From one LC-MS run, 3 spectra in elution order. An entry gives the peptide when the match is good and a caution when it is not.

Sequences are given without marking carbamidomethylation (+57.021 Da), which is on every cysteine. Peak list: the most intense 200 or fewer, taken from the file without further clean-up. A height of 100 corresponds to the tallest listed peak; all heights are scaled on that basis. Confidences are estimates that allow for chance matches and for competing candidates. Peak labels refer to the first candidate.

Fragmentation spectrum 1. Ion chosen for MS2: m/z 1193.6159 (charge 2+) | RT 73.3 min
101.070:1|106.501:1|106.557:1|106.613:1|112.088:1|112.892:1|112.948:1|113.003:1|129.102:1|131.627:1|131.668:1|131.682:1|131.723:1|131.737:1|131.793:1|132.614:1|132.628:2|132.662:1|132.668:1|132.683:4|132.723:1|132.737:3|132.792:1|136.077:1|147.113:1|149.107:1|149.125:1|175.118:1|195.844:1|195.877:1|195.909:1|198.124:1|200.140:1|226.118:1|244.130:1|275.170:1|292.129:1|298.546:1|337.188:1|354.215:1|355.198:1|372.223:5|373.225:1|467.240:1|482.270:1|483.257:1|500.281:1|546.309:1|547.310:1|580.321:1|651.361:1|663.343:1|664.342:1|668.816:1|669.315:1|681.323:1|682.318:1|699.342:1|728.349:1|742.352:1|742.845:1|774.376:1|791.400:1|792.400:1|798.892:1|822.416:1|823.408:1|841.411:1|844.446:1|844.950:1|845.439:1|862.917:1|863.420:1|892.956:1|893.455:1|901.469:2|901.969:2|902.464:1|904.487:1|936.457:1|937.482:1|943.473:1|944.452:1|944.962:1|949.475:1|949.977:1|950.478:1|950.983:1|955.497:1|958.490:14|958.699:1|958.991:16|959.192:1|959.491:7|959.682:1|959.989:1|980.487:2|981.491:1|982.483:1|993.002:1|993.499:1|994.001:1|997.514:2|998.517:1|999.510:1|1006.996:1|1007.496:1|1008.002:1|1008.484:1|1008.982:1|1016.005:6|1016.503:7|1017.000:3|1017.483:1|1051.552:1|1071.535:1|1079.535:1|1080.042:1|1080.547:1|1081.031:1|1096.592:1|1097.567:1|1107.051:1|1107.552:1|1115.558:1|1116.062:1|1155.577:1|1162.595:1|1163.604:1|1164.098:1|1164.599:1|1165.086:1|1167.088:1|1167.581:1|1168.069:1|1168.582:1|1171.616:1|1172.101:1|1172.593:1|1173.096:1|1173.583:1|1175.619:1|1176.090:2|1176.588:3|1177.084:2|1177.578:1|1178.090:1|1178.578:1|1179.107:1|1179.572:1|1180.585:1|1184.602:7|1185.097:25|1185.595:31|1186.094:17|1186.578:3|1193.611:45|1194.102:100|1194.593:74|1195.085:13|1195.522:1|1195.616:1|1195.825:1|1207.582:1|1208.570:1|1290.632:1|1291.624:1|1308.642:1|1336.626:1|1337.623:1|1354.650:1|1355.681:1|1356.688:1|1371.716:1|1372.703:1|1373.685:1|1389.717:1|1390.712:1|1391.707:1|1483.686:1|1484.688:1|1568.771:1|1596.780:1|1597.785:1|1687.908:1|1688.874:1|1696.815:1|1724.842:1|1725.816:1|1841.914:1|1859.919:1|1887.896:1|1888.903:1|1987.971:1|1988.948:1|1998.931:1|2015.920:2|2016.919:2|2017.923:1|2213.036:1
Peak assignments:
175.12 → y1 +R
546.31 → y4 +SQR
997.51 → y8
1096.59 → y9 +V
844.45 → y14^2
901.47 → y15^2 +N
958.49 → y16^2 +N
1016.01 → y17^2 +N[Deamidated]
699.34 → b6
1389.72 → b12
980.49 → y8-NH3
892.96 → y15-NH3^2
949.98 → y16-NH3^2
1007.00 → y17-H2O^2
1007.50 → y17-NH3^2
1071.54 → y18-NH3^2
681.32 → b6-H2O
101.07 → a1
200.14 → a2
1184.60 → precursor-H2O^2
1185.10 → precursor-NH3^2
1193.61 → precursor^2
198.12 → int(PQ-CO)
226.12 → int(PQ)
244.13 → int(KN[Deamidated])
112.09 → R-NH3 immonium
547.31 → y4 13C
844.95 → y14^2 13C
893.46 → y15-NH3^2 13C
901.97 → y15^2 13C
902.46 → y15^2 13C2
950.48 → y16-NH3^2 13C
950.98 → y16-NH3^2 13C2
958.99 → y16^2 13C
959.49 → y16^2 13C2
959.99 → y16^2 13C3
981.49 → y8-NH3 13C
998.52 → y8 13C
1008.00 → y17-NH3^2 13C
1016.50 → y17^2 13C
1017.00 → y17^2 13C2
1185.60 → precursor-NH3^2 13C
1186.09 → precursor-NH3^2 13C2
1390.71 → b12 13C
1391.71 → b12 13C2
Best match: QVKN[Deamidated]NNPFSFLVPPQESQRR, 90%
Backbone bonds with an ion: 8 of 19
Measured neutral mass: 2385.217 Da

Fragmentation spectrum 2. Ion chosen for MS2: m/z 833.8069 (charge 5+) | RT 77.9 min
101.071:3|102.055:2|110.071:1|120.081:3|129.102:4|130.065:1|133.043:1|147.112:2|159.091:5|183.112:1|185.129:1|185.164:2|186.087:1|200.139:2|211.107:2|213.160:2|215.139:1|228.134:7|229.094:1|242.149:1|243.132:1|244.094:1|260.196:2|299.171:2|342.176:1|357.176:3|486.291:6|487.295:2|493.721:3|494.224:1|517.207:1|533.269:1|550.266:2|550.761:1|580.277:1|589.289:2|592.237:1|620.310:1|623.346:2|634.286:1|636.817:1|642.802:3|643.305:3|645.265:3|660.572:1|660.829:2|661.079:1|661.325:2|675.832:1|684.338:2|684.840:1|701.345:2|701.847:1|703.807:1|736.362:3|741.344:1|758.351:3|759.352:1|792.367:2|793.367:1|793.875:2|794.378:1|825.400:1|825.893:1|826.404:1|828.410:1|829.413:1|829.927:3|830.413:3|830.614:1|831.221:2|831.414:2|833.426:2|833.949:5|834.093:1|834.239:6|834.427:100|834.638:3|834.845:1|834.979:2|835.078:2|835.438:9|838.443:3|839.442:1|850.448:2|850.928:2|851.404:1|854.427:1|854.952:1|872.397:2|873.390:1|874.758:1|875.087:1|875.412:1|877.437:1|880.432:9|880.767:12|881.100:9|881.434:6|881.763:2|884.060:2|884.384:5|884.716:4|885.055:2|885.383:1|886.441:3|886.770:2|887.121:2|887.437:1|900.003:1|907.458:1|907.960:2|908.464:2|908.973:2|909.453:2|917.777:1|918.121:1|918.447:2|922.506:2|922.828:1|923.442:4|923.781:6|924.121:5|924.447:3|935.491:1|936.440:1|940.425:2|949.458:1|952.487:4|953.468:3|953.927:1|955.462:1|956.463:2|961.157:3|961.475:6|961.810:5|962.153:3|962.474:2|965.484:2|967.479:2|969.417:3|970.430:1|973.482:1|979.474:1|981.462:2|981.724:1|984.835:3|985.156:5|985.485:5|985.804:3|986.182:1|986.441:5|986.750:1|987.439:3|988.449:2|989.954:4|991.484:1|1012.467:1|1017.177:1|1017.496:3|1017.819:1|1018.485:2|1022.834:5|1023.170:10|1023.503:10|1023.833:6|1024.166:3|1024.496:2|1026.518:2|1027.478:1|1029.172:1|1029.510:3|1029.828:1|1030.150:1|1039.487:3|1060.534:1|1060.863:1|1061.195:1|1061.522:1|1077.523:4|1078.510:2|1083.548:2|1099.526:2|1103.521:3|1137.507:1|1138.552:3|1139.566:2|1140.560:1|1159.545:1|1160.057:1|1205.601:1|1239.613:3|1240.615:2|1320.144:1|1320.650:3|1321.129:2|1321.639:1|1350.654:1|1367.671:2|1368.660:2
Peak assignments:
147.11 → y1 +K
260.20 → y2 +L
486.29 → y4 +PE
623.35 → y5 +H
838.44 → y7 +SQ
952.49 → y8 +N
1138.55 → y9 +W
1239.61 → y10 +T
620.31 → y10^2
1367.67 → y11 +Q
684.34 → y11^2
854.43 → y15^2
953.47 → y17^2 +S[Dehydrated]E
1320.14 → y23^2
880.43 → y23^3
923.44 → y24^3 +E
961.16 → y25^3 +L
984.84 → y26^3 +A
1022.83 → y27^3 +N
1060.53 → y28^3 +L
228.13 → b2 +LN
357.18 → b3 +E
517.21 → b4 +C
645.27 → b5 +Q
758.35 → b6 +L
872.40 → b7 +N
986.44 → b8 +N
1099.53 → b9 +L
129.10 → y1-H2O
1350.65 → y11-NH3
675.83 → y11-NH3^2
1205.60 → y21-NH3^2
211.11 → b2-NH3
969.42 → b8-NH3
200.14 → a2
830.41 → precursor-NH3^5
244.09 → int(EGG)
299.17 → int(LNA)
342.18 → int(LNN)
101.07 → Q immonium
102.06 → E immonium
110.07 → H immonium
133.04 → C(cam) immonium
159.09 → W immonium
487.30 → y4 13C
684.84 → y11^2 13C
759.35 → b6 13C
830.61 → precursor-NH3^5 13C
839.44 → y7 13C
880.77 → y23^3 13C
881.10 → y23^3 13C2
881.43 → y23^3 13C3
923.78 → y24^3 13C
924.12 → y24^3 13C2
987.44 → b8 13C
988.45 → b8 13C2
1023.17 → y27^3 13C
1023.50 → y27^3 13C2
1023.83 → y27^3 13C3
1060.86 → y28^3 13C
1061.20 → y28^3 13C2
1061.52 → y28^3 13C3
1240.62 → y10 13C
1320.65 → y23^2 13C
Best match: LNECQLNNLNALEPDHRVES[Dehydrated]EGGLIQTWNSQHPELK, 45%; else LNECQLNNLNALEPDHRVESE[Dehydrated]GGLIQTWNSQHPELK, 30%; else something else, 25%
The fragments leave the site open.
Measured neutral mass: 4163.998 Da

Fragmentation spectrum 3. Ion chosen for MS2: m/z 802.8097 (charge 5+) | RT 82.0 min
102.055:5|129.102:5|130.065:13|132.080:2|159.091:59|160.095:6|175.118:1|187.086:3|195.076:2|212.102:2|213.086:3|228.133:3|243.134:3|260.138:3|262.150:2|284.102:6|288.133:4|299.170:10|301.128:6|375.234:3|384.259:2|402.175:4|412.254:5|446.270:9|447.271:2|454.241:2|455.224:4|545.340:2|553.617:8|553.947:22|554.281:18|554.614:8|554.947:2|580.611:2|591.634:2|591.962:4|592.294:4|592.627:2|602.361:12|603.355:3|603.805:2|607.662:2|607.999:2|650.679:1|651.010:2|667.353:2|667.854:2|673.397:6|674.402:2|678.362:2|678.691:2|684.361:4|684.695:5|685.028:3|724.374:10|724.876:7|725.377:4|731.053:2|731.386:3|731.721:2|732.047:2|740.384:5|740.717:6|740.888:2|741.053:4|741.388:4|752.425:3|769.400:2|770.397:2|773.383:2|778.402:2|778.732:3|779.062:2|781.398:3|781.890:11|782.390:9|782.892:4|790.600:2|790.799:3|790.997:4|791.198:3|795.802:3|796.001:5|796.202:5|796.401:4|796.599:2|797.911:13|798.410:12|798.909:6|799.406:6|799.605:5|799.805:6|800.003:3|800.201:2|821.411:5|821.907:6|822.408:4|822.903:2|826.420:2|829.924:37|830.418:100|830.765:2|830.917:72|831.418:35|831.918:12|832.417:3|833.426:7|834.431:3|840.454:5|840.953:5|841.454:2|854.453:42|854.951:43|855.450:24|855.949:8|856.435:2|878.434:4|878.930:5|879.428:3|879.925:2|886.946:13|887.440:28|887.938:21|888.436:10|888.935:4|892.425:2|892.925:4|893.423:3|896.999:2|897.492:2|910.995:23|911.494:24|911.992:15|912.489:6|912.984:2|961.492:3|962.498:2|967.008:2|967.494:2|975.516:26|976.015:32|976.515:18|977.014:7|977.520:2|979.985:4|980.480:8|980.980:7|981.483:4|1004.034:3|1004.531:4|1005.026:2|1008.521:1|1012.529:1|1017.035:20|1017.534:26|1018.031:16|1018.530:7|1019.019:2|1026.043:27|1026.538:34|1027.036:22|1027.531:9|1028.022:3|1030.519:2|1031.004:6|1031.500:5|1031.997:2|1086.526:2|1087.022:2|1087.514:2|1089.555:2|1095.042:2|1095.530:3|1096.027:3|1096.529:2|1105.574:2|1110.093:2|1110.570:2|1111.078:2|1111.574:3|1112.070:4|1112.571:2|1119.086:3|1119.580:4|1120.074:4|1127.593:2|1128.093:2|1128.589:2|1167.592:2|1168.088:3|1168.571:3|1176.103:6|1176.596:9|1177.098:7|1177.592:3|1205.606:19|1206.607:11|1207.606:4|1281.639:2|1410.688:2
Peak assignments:
175.12 → y1 +R
262.15 → y2 +S
375.23 → y3 +L
446.27 → y4 +A
545.34 → y5 +V
602.36 → y6 +G
673.40 → y7 +A
833.43 → y8 +C
961.49 → y9 +Q
1205.61 → y11 +PF
667.35 → y12^2 +K
724.37 → y13^2 +N
781.89 → y14^2 +N[Deamidated]
830.42 → y15^2 +P
553.95 → y15^3
887.44 → y16^2 +N
591.96 → y16^3
980.48 → y17^2 +W
1031.00 → y18^2 +T
1095.53 → y19^2 +E
228.13 → b2 +LN
299.17 → b3 +A
412.25 → b4 +L
752.43 → b7 +KPD
769.40 → b14^2
797.91 → b15^2 +G
854.45 → b16^2 +L
911.00 → b17^2 +I
607.66 → b17^3
975.52 → b18^2 +E
650.68 → b18^3
1026.04 → b19^2 +T
684.36 → b19^3
1119.09 → b20^2 +W
1176.10 → b21^2 +N
773.38 → y14-NH3^2
821.41 → y15-H2O^2
821.91 → y15-NH3^2
878.43 → y16-H2O^2
1086.53 → y19-H2O^2
1087.02 → y19-NH3^2
967.01 → b18-NH3^2
1017.04 → b19-H2O^2
1110.57 → b20-NH3^2
1167.59 → b21-NH3^2
384.26 → a4
212.10 → int(NP)
213.09 → int(PD)
243.13 → int(IE)
260.14 → int(TW-CO)
288.13 → int(TW)
301.13 → int(WN)
402.18 → int(TWN)
455.22 → int(KPDN)
102.06 → E immonium
159.09 → W immonium
160.10 → W immonium 13C
447.27 → y4 13C
554.28 → y15^3 13C
554.61 → y15^3 13C2
554.95 → y15^3 13C3
592.29 → y16^3 13C
592.63 → y16^3 13C2
608.00 → b17^3 13C
651.01 → b18^3 13C
667.85 → y12^2 13C
674.40 → y7 13C
684.70 → b19^3 13C
685.03 → b19^3 13C2
724.88 → y13^2 13C
725.38 → y13^2 13C2
782.39 → y14^2 13C
782.89 → y14^2 13C2
798.41 → b15^2 13C
798.91 → b15^2 13C2
799.41 → b15^2 13C3
822.41 → y15-NH3^2 13C
822.90 → y15-NH3^2 13C2
830.92 → y15^2 13C
831.42 → y15^2 13C2
831.92 → y15^2 13C3
834.43 → y8 13C
854.95 → b16^2 13C
855.45 → b16^2 13C2
855.95 → b16^2 13C3
878.93 → y16-H2O^2 13C
879.43 → y16-H2O^2 13C2
879.93 → y16-H2O^2 13C3
887.94 → y16^2 13C
888.44 → y16^2 13C2
888.94 → y16^2 13C3
911.49 → b17^2 13C
911.99 → b17^2 13C2
912.49 → b17^2 13C3
962.50 → y9 13C
976.02 → b18^2 13C
976.52 → b18^2 13C2
977.01 → b18^2 13C3
980.98 → y17^2 13C
981.48 → y17^2 13C2
1017.53 → b19-H2O^2 13C
1018.03 → b19-H2O^2 13C2
1018.53 → b19-H2O^2 13C3
1026.54 → b19^2 13C
1027.04 → b19^2 13C2
1027.53 → b19^2 13C3
1031.50 → y18^2 13C
1032.00 → y18^2 13C2
1087.51 → y19-NH3^2 13C
1096.03 → y19^2 13C
1096.53 → y19^2 13C2
1111.08 → b20-NH3^2 13C
1111.57 → b20-NH3^2 13C2
1112.07 → b20-NH3^2 13C3
1119.58 → b20^2 13C
1120.07 → b20^2 13C2
1168.09 → b21-NH3^2 13C
1176.60 → b21^2 13C
1177.10 → b21^2 13C2
1177.59 → b21^2 13C3
1206.61 → y11 13C
1207.61 → y11 13C2
Best match: LNALKPDNRIESEGGLIETWNPN[Deamidated]NKPFQCAGVALSR, 70%; else LNALKPDNRIESEGGLIETWNPNN[Deamidated]KPFQCAGVALSR, 10%; else LNALKPDNRIESEGGLIETWNPNNKPFQCAGVALSR as its M+1 isotope, 10%; else LNALKPDNRIESEGGLIETWN[Deamidated]PNNKPFQCAGVALSR, 5%
Measured neutral mass: 4009.012 Da

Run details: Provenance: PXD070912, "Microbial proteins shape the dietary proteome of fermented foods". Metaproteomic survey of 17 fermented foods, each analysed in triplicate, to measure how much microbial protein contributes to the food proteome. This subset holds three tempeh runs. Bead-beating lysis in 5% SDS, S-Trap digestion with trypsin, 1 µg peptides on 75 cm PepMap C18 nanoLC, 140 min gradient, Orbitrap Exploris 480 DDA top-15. Sample conditions: material: tempeh; extract: SDS lysate, S-Trap tryptic peptides. Enzyme: trypsin. MS instrument: Orbitrap Exploris 480 | fragmentation: HCD.